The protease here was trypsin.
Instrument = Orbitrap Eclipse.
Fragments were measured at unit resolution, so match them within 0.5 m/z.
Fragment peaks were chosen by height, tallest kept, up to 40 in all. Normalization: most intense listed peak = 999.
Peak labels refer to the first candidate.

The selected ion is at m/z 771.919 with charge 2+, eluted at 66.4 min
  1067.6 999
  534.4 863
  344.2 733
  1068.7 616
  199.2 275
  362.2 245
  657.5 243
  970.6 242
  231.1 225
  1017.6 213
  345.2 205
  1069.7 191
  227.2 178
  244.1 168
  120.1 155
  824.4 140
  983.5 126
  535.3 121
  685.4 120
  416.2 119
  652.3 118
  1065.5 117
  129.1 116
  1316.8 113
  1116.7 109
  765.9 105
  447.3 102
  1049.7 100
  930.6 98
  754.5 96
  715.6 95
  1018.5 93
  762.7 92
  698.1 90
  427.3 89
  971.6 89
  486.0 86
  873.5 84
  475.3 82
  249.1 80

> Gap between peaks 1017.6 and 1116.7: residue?
Measured gap 99.1 versus residue mass 99.1: a match to valine (V).

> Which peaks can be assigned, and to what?
129.1 y1-H2O, 199.2 a2, 227.2 b2, 427.3 b4, 657.5 y5, 715.6 y12++, 930.6 y7, 983.5 b9, 1017.6 y8, 1018.5 y8 M+1, 1116.7 y9, 1316.8 y11

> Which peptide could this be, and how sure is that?
LLAEVSC(cam)IPHLYK
Confidence: 90%
Other possibilities: FTLLPPTSPGDTAPK via the M+1 peak (confidence 5%)
More than one peptide fits the precursor and some of the fragments.

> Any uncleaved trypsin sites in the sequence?
There are none.

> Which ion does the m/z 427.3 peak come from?
m/z 427.3 represents b4, namely the first 4 residues (LLAE), charge 1+.

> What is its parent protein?
Histone lysine methyltransferase, SET, putative (TGME49_292170, S8F0I2), residues 239 to 251.

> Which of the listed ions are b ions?
b2, b4 and b9.